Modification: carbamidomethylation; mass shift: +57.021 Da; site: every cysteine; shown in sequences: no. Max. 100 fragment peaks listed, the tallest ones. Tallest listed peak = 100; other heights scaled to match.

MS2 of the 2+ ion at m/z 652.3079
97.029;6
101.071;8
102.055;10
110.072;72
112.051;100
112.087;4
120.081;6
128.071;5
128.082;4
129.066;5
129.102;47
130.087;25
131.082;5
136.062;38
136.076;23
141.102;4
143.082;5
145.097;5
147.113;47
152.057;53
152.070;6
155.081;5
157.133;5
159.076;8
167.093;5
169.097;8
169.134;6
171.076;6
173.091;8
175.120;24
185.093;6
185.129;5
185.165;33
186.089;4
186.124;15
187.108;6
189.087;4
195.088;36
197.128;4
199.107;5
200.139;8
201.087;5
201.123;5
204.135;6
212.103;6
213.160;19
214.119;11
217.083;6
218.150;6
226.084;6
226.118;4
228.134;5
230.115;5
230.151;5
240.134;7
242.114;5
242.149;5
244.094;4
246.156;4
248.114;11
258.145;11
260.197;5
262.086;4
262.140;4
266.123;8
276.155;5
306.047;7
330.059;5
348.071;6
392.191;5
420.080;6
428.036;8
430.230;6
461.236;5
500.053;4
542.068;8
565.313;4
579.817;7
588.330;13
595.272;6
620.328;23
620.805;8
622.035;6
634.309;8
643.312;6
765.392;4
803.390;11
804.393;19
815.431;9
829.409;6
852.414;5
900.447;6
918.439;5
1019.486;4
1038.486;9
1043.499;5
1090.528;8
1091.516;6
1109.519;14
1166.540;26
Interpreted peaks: 175.120 (y1); 565.313 (y4); 765.392 (y6); 852.414 (y7); 1038.486 (y9); 1109.519 (y10); 1166.540 (y11); 195.088 (b2); 266.123 (b3); 1091.516 (y10-H2O); 248.114 (b3-H2O); 167.093 (a2); 643.312 (parent-H2O++); 186.089 (internal-GAG); 101.071 (imm(Q)); 102.055 (imm(E)); 110.072 (imm(H)); 112.087 (imm(R-NH3)); 136.076 (imm(Y))
Sequence: HGAGESAEQYVR (0.99)
PTMs: none
Molecular formula: C54H82N18O20
Calculated mass: 1302.5953 Da
Error: +4.6 ppm
Explained intensity: 25%
Protein: Cuticle collagen dpy-5 (dpy-5, P91285)
Protein positions: 61-72
Protein's organism: Caenorhabditis elegans
Precursor neutral mass: 1302.601 Da

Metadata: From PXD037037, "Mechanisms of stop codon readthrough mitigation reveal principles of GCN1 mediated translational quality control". Organisms in this study: Caenorhabditis elegans and Homo sapiens. Proteolysis: trypsin. Recorded with HCD fragmentation (instrument: Q Exactive HF).